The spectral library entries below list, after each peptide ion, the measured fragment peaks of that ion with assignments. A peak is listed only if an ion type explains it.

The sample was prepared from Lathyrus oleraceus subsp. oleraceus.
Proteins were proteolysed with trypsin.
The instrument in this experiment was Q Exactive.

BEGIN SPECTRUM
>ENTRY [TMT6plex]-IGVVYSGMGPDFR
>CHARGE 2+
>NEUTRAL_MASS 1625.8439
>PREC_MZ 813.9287
| mz | Intensity | Annotation |
| ----- | ----- | ----- |
| 120.081 | 0.13 | immonium F |
| 136.076 | 0.05 | immonium Y |
| 155.081 | 0.03 | int GP |
| 158.092 | 0.08 | y1-NH3+ |
| 175.119 | 0.21 | y1+ |
| 213.087 | 0.06 | int PD |
| 230.170 | 0.88 | whole tag |
| 256.166 | 0.03 | int GVV |
| 263.139 | 0.03 | int VY |
| 270.109 | 0.10 | int GPD |
| 305.161 | 0.13 | y2-NH3+ |
| 315.259 | 0.18 | a1+ |
| 322.187 | 1.00 | y2+ |
| 343.254 | 0.15 | b1+ |
| 400.276 | 0.31 | b2+ |
| 471.349 | 0.18 | a3+ |
| 499.344 | 0.31 | b3+ |
| 517.242 | 0.06 | y4-NH3+ |
| 570.419 | 0.05 | a4+ |
| 574.263 | 0.07 | y5-NH3+ |
| 598.412 | 0.22 | b4+ |
| 761.477 | 0.09 | b5+ |
| 779.347 | 0.03 | y7+ |
| 848.507 | 0.07 | b6+ |
| 866.383 | 0.05 | y8+ |
| 905.530 | 0.12 | b7+ |
| 1029.444 | 0.07 | y9+ |
| 1036.572 | 0.04 | b8+ |
| 1093.593 | 0.04 | b9+ |
| 1128.518 | 0.07 | y10+ |
| 1284.606 | 0.16 | y12+ |
| 1305.671 | 0.03 | b11+ |
| 1626.851 | 0.10 | precursor+ |
END SPECTRUM
Posterior probability: 0.99

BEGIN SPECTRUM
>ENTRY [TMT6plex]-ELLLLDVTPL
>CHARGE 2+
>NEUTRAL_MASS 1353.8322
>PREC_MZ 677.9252
| mz | Intensity | Annotation |
| ----- | ----- | ----- |
| 201.123 | 0.04 | int VT |
| 227.176 | 0.04 | int LL |
| 229.155 | 1.00 | y2+ |
| 230.170 | 0.12 | whole tag |
| 330.202 | 0.07 | y3+ |
| 331.218 | 0.04 | a1+ |
| 359.212 | 0.33 | b1+ |
| 444.303 | 0.08 | a2+ |
| 472.297 | 0.55 | b2+ |
| 585.381 | 0.87 | b3+ |
| 670.467 | 0.07 | a4+ |
| 698.465 | 0.64 | b4+ |
| 811.554 | 0.08 | b5+ |
| 926.577 | 0.87 | b6+ |
END SPECTRUM
Posterior probability: 0.99